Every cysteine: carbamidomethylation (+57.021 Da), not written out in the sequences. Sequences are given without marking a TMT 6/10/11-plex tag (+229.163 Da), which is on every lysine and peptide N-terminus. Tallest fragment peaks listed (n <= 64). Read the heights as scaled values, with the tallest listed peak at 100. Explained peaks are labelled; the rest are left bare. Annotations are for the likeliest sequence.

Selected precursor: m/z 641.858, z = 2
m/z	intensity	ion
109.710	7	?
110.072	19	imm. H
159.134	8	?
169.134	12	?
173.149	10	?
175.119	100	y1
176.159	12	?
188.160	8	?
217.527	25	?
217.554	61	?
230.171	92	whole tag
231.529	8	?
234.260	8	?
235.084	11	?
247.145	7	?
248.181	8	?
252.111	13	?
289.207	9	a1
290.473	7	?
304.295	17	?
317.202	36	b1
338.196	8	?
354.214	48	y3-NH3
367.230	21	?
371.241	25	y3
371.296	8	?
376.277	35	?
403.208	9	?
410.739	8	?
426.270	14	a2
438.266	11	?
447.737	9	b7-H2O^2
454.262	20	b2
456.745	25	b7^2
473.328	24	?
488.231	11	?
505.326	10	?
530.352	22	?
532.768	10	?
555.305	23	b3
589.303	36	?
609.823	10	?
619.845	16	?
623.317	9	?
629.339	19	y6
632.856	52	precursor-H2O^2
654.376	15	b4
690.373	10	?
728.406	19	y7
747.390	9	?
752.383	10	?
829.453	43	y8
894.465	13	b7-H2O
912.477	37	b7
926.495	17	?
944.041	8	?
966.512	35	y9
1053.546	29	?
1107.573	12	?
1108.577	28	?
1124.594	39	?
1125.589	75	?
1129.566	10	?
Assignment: SHTVGSNPVR
Assignment confidence: 0.99
Modifications: only the fixed ones
Theoretical neutral mass: 1281.6992 Da
Bond coverage: 6 of 9
Observed mass: 1281.701 Da

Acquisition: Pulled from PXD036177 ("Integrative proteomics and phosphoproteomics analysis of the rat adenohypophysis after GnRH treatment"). The sample derives from Rattus norvegicus. Sample conditions: material: adenohypophysis; multiplexed conditions: negative control and GnRH (gonadorelin) treated. Digestion: trypsin. The fragmentation method was HCD, and the measurements were made on Q Exactive HF.